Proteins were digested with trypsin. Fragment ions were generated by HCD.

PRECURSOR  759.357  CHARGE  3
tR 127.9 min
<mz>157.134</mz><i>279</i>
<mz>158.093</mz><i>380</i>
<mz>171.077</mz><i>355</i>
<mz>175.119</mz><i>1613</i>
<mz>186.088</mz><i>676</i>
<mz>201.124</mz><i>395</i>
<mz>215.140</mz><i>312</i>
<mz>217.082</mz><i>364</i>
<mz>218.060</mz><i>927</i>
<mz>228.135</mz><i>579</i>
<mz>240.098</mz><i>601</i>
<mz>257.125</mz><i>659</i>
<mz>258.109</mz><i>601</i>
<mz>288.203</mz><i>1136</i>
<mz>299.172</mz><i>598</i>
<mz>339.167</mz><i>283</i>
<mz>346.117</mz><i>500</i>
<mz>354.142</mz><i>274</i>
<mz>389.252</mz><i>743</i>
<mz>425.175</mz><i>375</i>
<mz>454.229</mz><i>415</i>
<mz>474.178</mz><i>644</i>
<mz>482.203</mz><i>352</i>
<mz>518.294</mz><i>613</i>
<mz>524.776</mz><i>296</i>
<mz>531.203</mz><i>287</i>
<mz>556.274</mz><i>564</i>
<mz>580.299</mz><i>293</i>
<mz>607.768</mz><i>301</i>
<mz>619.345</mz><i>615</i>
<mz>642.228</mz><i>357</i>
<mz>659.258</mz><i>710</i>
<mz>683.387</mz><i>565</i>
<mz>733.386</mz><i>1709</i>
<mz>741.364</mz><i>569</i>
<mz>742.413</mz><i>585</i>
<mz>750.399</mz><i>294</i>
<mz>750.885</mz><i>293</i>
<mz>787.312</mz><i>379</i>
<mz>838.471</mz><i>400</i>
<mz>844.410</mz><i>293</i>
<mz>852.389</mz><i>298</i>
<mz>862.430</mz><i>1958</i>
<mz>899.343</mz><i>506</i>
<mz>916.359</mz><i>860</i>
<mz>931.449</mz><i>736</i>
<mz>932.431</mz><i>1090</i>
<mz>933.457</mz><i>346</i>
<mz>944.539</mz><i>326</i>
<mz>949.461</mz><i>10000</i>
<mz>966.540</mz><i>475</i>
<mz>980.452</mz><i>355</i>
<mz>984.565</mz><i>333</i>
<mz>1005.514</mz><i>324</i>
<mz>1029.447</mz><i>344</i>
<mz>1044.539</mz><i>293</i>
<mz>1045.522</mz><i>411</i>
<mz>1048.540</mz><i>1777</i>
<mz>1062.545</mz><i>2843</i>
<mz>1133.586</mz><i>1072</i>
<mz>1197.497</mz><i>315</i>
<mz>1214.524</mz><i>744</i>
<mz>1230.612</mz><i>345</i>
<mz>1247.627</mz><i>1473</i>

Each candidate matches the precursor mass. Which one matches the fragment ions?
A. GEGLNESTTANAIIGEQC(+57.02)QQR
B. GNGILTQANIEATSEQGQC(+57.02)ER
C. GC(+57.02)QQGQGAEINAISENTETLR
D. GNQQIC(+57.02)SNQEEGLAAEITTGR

Choice C, GC(+57.02)QQGQGAEINAISENTETLR.

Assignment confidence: high
Fragment assignments:
949.461: y8
1062.545: y9
862.430: y7
733.386: y6
175.119: y1
1247.627: y11
288.203: y2
932.431: y8-NH3
1133.586: y10
218.060: b2
916.359: b9
1214.524: b12
389.252: y3
931.449: y8-H2O
659.258: b6
186.088: int. QG
257.125: int. QQ
474.178: b4
619.345: y5
518.294: y4
258.109: int. GAE
240.098: int. GAE-H2O
299.172: int. INA
228.135: int. IN
346.117: b3
1045.522: y9-NH3
201.124: int. IS
158.093: y1-NH3
787.312: b8
217.082: int. SE
642.228: b6-NH3
1029.447: b10
1197.497: b12-NH3
215.140: int. TL
844.410: y7-H2O
1044.539: y9-H2O
531.203: b5